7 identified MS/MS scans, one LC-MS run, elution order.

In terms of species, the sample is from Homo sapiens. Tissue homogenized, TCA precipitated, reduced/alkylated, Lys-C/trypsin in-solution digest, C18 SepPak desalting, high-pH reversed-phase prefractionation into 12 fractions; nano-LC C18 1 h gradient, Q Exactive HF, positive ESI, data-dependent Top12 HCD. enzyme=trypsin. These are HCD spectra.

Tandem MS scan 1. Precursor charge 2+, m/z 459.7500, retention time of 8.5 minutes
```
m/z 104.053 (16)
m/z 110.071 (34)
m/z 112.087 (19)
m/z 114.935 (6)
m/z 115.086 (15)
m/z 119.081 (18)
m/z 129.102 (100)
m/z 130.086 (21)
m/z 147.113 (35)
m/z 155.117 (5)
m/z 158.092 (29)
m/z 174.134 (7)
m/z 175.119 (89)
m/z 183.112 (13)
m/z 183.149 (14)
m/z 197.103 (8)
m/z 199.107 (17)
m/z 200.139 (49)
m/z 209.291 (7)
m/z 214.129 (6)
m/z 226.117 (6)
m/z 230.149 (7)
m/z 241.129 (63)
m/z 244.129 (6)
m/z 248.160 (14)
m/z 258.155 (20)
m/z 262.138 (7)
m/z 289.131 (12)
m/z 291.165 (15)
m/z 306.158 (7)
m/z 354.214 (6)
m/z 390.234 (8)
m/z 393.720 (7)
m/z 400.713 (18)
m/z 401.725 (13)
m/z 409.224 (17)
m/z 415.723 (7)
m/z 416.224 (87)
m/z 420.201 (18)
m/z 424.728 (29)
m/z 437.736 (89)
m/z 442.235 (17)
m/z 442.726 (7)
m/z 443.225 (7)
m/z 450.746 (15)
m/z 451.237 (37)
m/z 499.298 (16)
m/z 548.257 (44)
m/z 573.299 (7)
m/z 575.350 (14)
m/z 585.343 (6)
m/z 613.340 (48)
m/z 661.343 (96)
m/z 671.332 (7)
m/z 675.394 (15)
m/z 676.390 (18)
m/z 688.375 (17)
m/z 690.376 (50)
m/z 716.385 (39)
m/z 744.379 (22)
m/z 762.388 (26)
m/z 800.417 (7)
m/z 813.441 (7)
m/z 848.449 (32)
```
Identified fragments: y1 +R at 175.119 | y2 +M at 306.158 | y3 +N at 420.201 | y4 +Q at 548.257 | y5 +I at 661.343 | y6(2+) +R at 409.224 | b2 +TR at 258.155 | b4 +IQ at 499.298 | b5 +N at 613.340 | b6 +M at 744.379 | y1-NH3 at 158.092 | y2-NH3 at 289.131 | y6-NH3 at 800.417 | y6-NH3(2+) at 400.713 | b2-NH3 at 241.129 | b3-NH3 at 354.214 | a5 at 585.343 | a6 at 716.385 | precursor-H2O(2+) at 450.746 | precursor-NH3(2+) at 451.237 | imm(M) at 104.053 | imm(R-NH3) at 112.087
Candidates:
  TRIQNMR (0.99)
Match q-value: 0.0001; Protein match: Mitochondrial 2-oxoglutarate/malate carrier protein (SLC25A11, Q02978)

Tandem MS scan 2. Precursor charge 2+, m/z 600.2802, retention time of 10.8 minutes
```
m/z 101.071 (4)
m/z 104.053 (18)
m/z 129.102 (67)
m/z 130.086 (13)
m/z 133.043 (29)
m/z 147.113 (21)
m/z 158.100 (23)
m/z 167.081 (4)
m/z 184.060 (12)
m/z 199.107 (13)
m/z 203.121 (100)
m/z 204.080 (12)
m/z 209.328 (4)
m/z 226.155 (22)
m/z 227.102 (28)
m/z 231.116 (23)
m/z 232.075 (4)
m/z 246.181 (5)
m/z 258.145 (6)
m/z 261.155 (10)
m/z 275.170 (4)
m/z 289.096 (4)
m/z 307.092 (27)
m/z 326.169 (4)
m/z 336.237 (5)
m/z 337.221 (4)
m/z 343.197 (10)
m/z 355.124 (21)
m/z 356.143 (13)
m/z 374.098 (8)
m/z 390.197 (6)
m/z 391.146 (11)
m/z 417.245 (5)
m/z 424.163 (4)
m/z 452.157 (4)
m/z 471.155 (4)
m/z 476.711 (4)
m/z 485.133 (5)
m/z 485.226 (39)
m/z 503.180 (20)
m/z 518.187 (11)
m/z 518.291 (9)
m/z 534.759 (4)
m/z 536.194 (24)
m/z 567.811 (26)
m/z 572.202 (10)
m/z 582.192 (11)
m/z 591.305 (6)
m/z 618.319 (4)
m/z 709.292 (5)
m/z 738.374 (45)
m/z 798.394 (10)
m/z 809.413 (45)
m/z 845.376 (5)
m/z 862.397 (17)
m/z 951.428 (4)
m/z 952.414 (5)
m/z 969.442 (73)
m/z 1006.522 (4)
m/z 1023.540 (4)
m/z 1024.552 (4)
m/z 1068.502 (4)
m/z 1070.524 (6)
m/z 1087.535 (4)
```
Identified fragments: y1 +K at 147.113 | y3 +GG at 261.155 | y4 +E at 390.197 | y5 +K at 518.291 | y7 +GY at 738.374 | y8 +A at 809.413 | y9 +C(cam) at 969.442 | y9(2+) at 485.226 | y10 +V at 1068.502 | y10(2+) at 534.759 | b2 +MV at 231.116 | b3 +C(cam) at 391.146 | y1-H2O at 129.102 | y1-NH3 at 130.086 | y9-H2O at 951.428 | y9-NH3 at 952.414 | y9-NH3(2+) at 476.711 | a2 at 203.121 | internal C(cam)A-CO at 204.080 | internal C(cam)A at 232.075 | internal KE at 258.145 | internal C(cam)AG at 289.096 | internal C(cam)AGY at 452.157 | imm(M) at 104.053 | imm(C(cam)) at 133.043
Candidates:
  MVC(cam)AGYKEGGK (0.99)
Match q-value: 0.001; Protein match: Plasma kallikrein (KLKB1, P03952)

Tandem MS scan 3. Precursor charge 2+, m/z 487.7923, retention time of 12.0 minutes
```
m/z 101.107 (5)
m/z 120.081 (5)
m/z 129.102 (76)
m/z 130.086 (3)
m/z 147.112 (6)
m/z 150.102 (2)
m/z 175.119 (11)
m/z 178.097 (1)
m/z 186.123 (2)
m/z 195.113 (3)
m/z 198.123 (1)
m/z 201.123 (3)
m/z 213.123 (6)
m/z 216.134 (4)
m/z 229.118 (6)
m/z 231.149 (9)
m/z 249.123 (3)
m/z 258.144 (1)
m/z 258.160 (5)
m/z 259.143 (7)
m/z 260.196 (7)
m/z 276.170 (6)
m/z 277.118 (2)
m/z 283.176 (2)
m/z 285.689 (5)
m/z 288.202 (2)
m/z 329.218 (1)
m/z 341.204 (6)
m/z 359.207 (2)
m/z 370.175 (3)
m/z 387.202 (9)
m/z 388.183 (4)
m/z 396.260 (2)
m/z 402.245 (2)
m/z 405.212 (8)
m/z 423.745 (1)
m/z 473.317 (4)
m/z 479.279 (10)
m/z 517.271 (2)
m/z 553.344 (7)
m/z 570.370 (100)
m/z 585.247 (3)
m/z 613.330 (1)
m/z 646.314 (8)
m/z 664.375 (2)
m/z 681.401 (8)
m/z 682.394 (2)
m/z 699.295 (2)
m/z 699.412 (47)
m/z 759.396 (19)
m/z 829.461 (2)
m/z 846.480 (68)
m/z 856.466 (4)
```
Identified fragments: y1 +R at 175.119 | y2 +L at 288.202 | y4 +GK at 473.317 | y5 +P at 570.370 | y5(2+) at 285.689 | y6 +E at 699.412 | y7 +F at 846.480 | y7(2+) at 423.745 | b2 +KF at 276.170 | b3 +E at 405.212 | y5-NH3 at 553.344 | y6-H2O at 681.401 | y6-H2O(2+) at 341.204 | y7-NH3 at 829.461 | b2-H2O at 258.160 | b2-NH3 at 259.143 | b3-H2O at 387.202 | b3-NH3 at 388.183 | a1 at 101.107 | precursor-NH3(2+) at 479.279 | internal GK at 186.123 | internal FE-CO at 249.123 | internal FE at 277.118 | internal PGK at 283.176 | internal PGKL at 396.260 | imm(F) at 120.081
Candidates:
  KFEPGKLR (0.99)
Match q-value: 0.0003; Protein match: Calponin-1 (CNN1, P51911)

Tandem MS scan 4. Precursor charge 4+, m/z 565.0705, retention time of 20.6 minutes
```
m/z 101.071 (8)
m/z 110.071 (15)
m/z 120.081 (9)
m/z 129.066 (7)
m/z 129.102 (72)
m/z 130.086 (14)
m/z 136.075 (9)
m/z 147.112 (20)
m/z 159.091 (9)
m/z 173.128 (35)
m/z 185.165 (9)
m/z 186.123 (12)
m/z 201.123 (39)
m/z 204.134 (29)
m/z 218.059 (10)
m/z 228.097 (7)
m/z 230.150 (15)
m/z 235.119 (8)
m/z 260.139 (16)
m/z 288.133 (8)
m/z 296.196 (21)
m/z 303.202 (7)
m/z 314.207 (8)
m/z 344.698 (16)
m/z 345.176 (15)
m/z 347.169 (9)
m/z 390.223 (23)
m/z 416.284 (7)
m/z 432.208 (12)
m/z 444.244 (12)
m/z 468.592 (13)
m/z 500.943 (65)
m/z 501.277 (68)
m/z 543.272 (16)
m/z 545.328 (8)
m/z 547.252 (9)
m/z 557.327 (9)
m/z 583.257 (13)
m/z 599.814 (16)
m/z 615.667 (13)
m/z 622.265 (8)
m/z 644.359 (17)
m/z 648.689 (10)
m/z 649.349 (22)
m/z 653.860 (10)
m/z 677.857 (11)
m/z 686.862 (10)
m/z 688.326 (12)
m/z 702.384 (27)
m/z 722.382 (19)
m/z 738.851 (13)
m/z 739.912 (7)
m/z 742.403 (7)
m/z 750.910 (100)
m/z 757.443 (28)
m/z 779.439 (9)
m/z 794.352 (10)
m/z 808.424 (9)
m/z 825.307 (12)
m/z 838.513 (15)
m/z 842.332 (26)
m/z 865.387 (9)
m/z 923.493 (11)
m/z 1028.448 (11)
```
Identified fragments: y1 +K at 147.112 | y2 +G at 204.134 | y3 +V at 303.202 | y4 +L at 416.284 | y5 +E at 545.328 | y7 +PH at 779.439 | y7(2+) at 390.223 | y11(2+) at 653.860 | y12(2+) +P at 702.384 | y12(3+) at 468.592 | y13(2+) +P at 750.910 | y13(3+) at 500.943 | y14(2+) +D at 808.424 | y16(3+) +TK at 615.667 | y17(3+) +V at 648.689 | b2 +IS at 201.123 | b3 +L at 314.207 | b7 at 757.443 | b13(2+) at 739.912 | y1-H2O at 129.102 | y1-NH3 at 130.086 | y2-H2O at 186.123 | y13-NH3(2+) at 742.403 | b3-H2O at 296.196 | a2 at 173.128 | internal TK at 230.150 | internal PH at 235.119 | internal TKD at 345.176 | internal VTKD at 444.244 | internal PPHRPH at 722.382 | imm(H) at 110.071 | y13(3+) isotope at 501.277
Candidates:
  ISLVTKDPPHRPHPHELVGK (0.99)
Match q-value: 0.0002; Protein match: Transcription factor p65 (RELA, Q04206)

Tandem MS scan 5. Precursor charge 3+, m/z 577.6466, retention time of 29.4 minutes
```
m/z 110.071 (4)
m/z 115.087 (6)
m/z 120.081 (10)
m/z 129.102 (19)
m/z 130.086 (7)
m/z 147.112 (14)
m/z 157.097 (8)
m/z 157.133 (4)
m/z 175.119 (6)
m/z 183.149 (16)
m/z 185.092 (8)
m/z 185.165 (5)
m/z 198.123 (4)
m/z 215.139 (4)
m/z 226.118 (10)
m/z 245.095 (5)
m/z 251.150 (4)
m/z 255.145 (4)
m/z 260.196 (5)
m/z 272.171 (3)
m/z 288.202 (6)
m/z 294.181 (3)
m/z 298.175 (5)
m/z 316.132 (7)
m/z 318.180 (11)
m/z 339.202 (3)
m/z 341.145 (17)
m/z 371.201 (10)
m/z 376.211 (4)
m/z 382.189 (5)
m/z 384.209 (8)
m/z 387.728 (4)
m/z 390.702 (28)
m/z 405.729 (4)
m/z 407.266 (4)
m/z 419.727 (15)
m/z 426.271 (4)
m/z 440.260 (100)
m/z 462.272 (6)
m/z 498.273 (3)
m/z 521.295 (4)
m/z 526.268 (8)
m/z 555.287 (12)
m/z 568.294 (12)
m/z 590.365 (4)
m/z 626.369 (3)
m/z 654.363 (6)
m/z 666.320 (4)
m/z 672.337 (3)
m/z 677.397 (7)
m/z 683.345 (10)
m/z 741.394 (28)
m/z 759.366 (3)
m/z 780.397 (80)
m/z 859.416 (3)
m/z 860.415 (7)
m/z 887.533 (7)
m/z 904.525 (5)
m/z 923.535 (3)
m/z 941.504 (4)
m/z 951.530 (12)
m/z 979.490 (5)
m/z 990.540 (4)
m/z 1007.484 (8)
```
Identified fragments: y1 +R at 175.119 | y2 +P at 272.171 | y4 +PA at 440.260 | y5 +D at 555.287 | y6 +Q at 683.345 | y7 +P at 780.397 | y7(2+) at 390.702 | y9 +PI at 990.540 | b2 +SP at 185.092 | b3 +L at 298.175 | b4 +K at 426.271 | b7 +PM(ox)A at 741.394 | b7(2+) at 371.201 | b8(2+) +P at 419.727 | b9 +I at 951.530 | y2-NH3 at 255.145 | y6-NH3 at 666.320 | y7-NH3(2+) at 382.189 | b7-CH4SO at 677.397 | b9-CH4SO at 887.533 | a2 at 157.097 | a9 at 923.535 | internal PQ-CO at 198.123 | internal PQ at 226.118 | internal PM(ox) at 245.095 | internal PM(ox)A at 316.132 | internal IPQ at 339.202 | internal PQD at 341.145 | internal PM(ox)API at 526.268 | internal PLKPM(ox)A at 654.363
Candidates:
  SPLKPM(ox)APIPQDPAPR (0.99)
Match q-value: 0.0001; Protein match: Transforming acidic coiled-coil-containing protein 2 (TACC2, O95359)

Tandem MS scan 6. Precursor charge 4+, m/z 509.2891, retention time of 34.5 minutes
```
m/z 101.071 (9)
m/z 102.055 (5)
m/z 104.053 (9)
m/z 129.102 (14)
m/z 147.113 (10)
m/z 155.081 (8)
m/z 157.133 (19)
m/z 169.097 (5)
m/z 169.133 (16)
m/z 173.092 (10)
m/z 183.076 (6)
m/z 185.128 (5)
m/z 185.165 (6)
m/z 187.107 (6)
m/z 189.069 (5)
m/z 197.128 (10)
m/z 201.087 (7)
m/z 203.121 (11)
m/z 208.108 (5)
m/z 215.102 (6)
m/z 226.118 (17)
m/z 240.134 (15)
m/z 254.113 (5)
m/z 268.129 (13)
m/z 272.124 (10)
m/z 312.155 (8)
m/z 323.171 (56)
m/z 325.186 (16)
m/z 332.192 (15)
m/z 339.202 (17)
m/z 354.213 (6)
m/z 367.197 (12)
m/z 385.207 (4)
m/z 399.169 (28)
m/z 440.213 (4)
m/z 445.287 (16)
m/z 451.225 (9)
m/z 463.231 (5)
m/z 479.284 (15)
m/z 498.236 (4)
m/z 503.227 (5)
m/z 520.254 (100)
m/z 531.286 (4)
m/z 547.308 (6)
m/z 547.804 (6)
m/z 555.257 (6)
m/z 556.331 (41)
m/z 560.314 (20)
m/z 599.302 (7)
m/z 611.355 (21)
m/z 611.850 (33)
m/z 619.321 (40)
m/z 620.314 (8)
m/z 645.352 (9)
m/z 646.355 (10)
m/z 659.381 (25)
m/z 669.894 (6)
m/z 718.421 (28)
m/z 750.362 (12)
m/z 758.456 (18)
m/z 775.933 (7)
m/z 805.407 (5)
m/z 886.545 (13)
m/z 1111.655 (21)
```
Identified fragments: y1 +K at 147.113 | y4 +AAR at 445.287 | y5 +D at 560.314 | y6 +V at 659.381 | y7 +V at 758.456 | y8 +K at 886.545 | y10 +PQ at 1111.655 | y10(2+) at 556.331 | y12(2+) +VQ at 669.894 | y13(2+) +P at 718.421 | y13(3+) at 479.284 | y14(2+) +D at 775.933 | b2 +EA at 201.087 | b3 +A at 272.124 | b4 +I at 385.207 | b6 +VD at 599.302 | y1-H2O at 129.102 | y11-H2O(2+) at 611.355 | y11-NH3(2+) at 611.850 | b2-H2O at 183.076 | b3-H2O at 254.113 | b4-H2O at 367.197 | a1 at 102.055 | a2 at 173.092 | internal VDP at 312.155 | internal PVQ at 325.186 | internal PQK at 354.213 | internal DPVQ at 440.213 | imm(Q) at 101.071
Candidates:
  EAAIVDPVQPQKVVDAARK (0.99)
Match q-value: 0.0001; Protein match: Hydroxyacylglutathione hydrolase, mitochondrial (HAGH, Q16775)

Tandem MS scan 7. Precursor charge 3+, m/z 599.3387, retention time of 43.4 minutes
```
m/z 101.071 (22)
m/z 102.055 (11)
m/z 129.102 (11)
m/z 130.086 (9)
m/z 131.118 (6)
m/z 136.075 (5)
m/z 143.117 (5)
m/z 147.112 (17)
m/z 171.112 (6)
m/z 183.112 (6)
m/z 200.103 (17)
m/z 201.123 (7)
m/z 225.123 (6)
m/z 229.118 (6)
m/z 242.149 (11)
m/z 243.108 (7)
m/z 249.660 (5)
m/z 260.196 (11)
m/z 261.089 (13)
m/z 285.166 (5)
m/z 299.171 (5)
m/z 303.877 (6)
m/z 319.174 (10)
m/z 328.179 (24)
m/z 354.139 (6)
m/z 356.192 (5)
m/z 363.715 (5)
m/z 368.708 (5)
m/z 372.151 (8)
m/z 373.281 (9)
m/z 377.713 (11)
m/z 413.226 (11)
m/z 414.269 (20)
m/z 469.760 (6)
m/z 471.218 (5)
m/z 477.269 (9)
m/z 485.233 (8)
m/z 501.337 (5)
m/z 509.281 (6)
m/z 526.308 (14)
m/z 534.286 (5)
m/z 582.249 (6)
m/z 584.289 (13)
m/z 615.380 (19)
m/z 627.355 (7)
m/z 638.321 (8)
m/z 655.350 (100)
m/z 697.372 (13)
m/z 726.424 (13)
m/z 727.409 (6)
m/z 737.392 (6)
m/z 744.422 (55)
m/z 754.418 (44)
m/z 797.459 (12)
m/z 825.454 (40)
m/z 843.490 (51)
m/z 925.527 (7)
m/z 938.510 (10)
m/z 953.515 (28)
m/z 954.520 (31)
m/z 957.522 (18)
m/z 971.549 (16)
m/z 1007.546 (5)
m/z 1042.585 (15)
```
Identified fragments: y1 +K at 147.112 | y2 +L at 260.196 | y3 +L at 373.281 | y4 +Q at 501.337 | y5 +N at 615.380 | y6 +E at 744.422 | y7 +V at 843.490 | y8 +Q at 971.549 | y9 +A at 1042.585 | b2 +QR at 285.166 | b3 +Q at 413.226 | b4 +L at 526.308 | b5 +E at 655.350 | b5(2+) at 328.179 | b6 +V at 754.418 | b6(2+) at 377.713 | b7 +A at 825.454 | b8 +Q at 953.515 | y1-H2O at 129.102 | y1-NH3 at 130.086 | y8-NH3 at 954.520 | b4-NH3 at 509.281 | b5-NH3 at 638.321 | b5-H2O(2+) at 319.174 | b6-NH3 at 737.392 | b6-H2O(2+) at 368.708 | a1 at 101.071 | a5 at 627.355 | a6 at 726.424 | a7 at 797.459 | internal VA-CO at 143.117 | internal VA at 171.112 | internal AQ at 200.103 | internal EV-CO at 201.123 | internal EV at 229.118 | internal QL at 242.149 | internal NQ at 243.108 | internal VAQ at 299.171 | internal ENQ-H2O at 354.139 | internal NQL at 356.192 | internal ENQ at 372.151 | internal QVEN at 471.218 | internal ENQL at 485.233 | imm(E) at 102.055
Candidates:
  QRQLEVAQVENQLLK (0.99)
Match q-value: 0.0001; Protein match: Myocardial zonula adherens protein (MYZAP, P0CAP1)